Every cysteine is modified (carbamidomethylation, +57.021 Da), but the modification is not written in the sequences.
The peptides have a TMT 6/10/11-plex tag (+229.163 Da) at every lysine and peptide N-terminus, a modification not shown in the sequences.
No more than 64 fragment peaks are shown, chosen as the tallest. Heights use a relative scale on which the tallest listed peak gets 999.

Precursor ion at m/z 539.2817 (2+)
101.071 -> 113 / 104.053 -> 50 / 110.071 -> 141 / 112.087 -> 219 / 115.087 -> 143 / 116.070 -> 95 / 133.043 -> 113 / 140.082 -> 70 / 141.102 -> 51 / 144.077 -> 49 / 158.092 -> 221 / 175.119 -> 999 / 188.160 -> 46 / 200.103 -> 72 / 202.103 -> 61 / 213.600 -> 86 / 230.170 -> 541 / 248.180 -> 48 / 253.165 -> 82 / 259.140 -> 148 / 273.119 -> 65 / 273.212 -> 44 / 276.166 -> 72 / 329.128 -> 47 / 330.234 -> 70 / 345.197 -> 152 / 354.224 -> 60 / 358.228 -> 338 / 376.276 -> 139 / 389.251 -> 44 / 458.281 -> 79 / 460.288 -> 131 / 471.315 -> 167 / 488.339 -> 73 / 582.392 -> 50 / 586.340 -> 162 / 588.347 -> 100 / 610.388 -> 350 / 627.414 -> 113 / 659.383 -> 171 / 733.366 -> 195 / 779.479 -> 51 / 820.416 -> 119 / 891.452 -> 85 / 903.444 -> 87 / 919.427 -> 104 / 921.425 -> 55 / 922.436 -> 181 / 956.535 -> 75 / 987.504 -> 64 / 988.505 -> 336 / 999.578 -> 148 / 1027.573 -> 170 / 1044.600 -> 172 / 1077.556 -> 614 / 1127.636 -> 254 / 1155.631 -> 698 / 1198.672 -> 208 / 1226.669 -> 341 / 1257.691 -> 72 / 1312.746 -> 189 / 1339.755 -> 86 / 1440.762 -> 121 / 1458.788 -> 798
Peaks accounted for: y1 (175.119) | y6 (733.366) | b1 (345.197) | b2 (458.281) | b3 (586.340) | b6 (903.444) | y1-NH3 (158.092) | y2-NH3 (273.119) | prec (1077.556) | imm(Q) (101.071) | imm(M) (104.053) | imm(R-NH3) (112.087) | whole tag (230.170)
Interpretation: DLQAMDR (confidence 0.80)
Neutral mass: 1076.549 Da

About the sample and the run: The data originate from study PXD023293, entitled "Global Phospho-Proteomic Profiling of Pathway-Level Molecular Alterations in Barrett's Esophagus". Source species: Homo sapiens. Proteolysis: trypsin. Instrument = Q Exactive HF-X. Fragment m/z values are singly charged equivalents where a charge could be assigned, and as recorded otherwise.